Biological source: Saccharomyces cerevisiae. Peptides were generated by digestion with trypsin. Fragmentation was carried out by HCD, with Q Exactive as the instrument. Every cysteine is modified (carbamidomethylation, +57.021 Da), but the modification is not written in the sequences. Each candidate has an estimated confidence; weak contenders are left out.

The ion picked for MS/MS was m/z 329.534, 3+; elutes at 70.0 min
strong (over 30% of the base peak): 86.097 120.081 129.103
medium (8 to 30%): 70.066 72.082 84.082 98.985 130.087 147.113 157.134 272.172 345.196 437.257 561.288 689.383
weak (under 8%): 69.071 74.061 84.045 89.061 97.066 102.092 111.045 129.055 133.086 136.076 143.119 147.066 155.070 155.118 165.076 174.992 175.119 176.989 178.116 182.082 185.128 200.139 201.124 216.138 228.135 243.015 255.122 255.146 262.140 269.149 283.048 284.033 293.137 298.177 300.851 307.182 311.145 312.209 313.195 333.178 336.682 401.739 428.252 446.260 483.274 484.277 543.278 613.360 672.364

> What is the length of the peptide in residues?
It has 9 residues.

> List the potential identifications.
IALKDIADK
Confidence: 99%

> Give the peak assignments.
  86.097 immonium L/I
  129.103 y1-H2O+
  157.134 a2+
  84.082 immonium K-NH3
  437.257 y8++
  689.383 y6+
  561.288 y5+
  147.113 y1+
  345.196 y6++
  130.087 y1-NH3+
  401.739 y7++
  185.128 b2+
  446.260 y4+
  262.140 y2+
  333.178 y3+
  428.252 y4-H2O+
  74.061 y1++
  336.682 y6-NH3++
  543.278 y5-H2O+
  672.364 y6-NH3+